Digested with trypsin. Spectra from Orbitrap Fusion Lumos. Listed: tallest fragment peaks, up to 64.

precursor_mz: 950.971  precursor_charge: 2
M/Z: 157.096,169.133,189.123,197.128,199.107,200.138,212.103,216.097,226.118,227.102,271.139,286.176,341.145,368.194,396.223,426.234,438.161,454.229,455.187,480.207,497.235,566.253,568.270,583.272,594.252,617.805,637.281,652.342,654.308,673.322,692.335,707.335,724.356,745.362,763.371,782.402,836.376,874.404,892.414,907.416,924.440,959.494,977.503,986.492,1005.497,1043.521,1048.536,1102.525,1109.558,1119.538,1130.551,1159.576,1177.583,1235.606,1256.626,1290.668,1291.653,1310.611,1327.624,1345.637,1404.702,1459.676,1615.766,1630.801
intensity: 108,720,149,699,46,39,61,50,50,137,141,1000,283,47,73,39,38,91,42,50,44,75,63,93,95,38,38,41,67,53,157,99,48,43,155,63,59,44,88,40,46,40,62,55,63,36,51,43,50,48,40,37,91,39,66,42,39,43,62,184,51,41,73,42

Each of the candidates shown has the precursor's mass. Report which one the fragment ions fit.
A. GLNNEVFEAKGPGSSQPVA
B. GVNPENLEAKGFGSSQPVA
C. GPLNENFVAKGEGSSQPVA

B, i.e. GVNPENLEAKGFGSSQPVA. b and y ions that find a matching peak: 5 for A, 17 for B and 5 for C.

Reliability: 99%
Peaks accounted for: {"189.123": "y2+", "286.176": "y3+", "977.503": "y10+", "1048.536": "y11+", "1177.583": "y12+", "1290.668": "y13+", "1404.702": "y14+", "1630.801": "y16+", "157.096": "b2+", "271.139": "b3+", "368.194": "b4+", "497.235": "b5+", "724.356": "b7+", "924.440": "b9+", "1109.558": "b11+", "1256.626": "b12+", "1615.766": "b16+", "396.223": "y4-H2O+", "959.494": "y10-H2O+", "1159.576": "y12-H2O+", "480.207": "b5-NH3+", "594.252": "b6-NH3+", "707.335": "b7-NH3+", "836.376": "b8-NH3+", "907.416": "b9-NH3+", "692.335": "b14-NH3++", "169.133": "int. PV-CO", "197.128": "int. PV", "199.107": "int. PE-CO", "200.138": "int. AK", "212.103": "int. NP", "216.097": "int. SQ", "226.118": "int. QP", "227.102": "int. PE", "341.145": "int. NPE", "454.229": "int. PENL", "455.187": "int. NPEN", "583.272": "int. PENLE", "654.308": "int. PENLEA"}